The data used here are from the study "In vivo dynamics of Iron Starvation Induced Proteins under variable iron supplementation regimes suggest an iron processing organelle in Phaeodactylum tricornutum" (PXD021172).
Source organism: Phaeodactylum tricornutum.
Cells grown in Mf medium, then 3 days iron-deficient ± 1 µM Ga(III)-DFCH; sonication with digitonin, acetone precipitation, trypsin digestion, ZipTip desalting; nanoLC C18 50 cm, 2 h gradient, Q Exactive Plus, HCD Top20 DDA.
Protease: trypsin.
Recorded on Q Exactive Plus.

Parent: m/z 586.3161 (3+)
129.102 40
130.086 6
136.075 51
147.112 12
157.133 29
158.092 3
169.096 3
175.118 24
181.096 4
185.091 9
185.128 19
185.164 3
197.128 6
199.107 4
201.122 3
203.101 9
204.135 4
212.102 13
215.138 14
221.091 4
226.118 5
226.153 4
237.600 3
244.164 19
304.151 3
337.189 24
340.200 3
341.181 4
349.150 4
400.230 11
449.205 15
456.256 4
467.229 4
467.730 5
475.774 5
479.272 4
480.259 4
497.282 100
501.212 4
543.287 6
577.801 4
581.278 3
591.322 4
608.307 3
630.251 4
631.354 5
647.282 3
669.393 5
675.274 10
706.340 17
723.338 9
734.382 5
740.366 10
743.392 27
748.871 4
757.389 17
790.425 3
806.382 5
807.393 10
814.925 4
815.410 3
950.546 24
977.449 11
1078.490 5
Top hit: (cam)-RLESYTPENRPLPK (speculative, 25%); or RLE(cam)SYTPENRPLPK (speculative, 15%)
The fragments leave the site open.
Neutral mass: 1755.926 Da
Peak identities for the leading candidate: {"136.075": "Y immonium", "129.102": "y1-H2O", "950.546": "y8", "244.164": "y2", "757.389": "b12++", "449.205": "internal-SYTP", "147.112": "y1", "807.393": "b6", "130.086": "y1-NH3", "543.287": "b4", "475.774": "y8++", "226.153": "y2-H2O", "456.256": "b3", "748.871": "b12-NH3++"}